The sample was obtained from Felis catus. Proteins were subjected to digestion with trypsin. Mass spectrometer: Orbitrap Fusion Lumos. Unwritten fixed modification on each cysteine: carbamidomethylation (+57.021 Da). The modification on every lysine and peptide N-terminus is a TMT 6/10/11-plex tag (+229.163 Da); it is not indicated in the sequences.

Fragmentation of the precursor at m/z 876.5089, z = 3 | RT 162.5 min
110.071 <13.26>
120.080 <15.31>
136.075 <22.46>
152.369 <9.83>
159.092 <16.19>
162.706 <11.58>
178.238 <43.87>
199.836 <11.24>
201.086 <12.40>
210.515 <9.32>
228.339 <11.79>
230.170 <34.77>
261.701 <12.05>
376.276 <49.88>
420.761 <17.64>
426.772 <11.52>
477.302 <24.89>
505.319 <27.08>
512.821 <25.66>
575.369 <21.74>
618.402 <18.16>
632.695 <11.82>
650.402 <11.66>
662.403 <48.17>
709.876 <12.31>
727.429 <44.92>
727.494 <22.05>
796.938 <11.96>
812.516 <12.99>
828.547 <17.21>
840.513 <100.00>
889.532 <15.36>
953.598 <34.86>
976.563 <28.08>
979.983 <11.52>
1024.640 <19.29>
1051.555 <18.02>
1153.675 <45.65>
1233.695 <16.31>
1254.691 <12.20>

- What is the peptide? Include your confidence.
  1. QQLAGLIAELQGSLSNLSQAK (prob. 99%)

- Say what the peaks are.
  * 201.086 = internal-AE
* 230.170 = cleaved tag
* 376.276 = y1+
* 575.369 = y3+
* 662.403 = y4+
* 727.429 = b5+
* 812.516 = a6+
* 840.513 = b6+
* 889.532 = y6+
* 953.598 = b7+
* 976.563 = y7+
* 1024.640 = b8+
* 1153.675 = b9+
* 1233.695 = y10+

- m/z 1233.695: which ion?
  The annotation at m/z 1233.695 is y10+, which stands for the last 10 residues (GSLSNLSQAK), charge 1+.